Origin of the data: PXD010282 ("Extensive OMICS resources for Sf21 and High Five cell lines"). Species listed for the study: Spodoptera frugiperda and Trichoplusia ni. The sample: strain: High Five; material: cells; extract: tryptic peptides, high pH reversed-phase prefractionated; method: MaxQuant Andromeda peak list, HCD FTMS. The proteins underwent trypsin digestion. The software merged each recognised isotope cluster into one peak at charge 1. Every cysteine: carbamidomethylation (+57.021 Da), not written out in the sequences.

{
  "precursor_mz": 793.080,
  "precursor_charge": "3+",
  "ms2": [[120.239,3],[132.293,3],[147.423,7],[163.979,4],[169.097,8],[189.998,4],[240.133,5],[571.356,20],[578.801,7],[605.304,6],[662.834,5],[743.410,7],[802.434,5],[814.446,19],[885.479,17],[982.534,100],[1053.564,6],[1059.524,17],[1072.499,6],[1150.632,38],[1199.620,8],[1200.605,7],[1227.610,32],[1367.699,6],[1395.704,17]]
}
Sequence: SRPPSYLGGSGPAPAPAAGDSPVLR 0.90
Modified residues: none
Share of listed intensity explained: 87%
Bonds covered: 9 of 24
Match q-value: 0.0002
Protein's organism: Trichoplusia ni
Order not shown by the fragments: S1-G11, G19-D20, S21-R25
Ion assignments:
571.356: y5
743.410: y7
814.446: y8
885.479: y9
982.534: y10
1053.564: y11
1150.632: y12
1059.524: b11
578.801: b12^2
1227.610: b13
662.834: b14^2
1395.704: b15
605.304: b13-H2O^2
1199.620: a13
169.097: int(PA)
240.133: int(APA)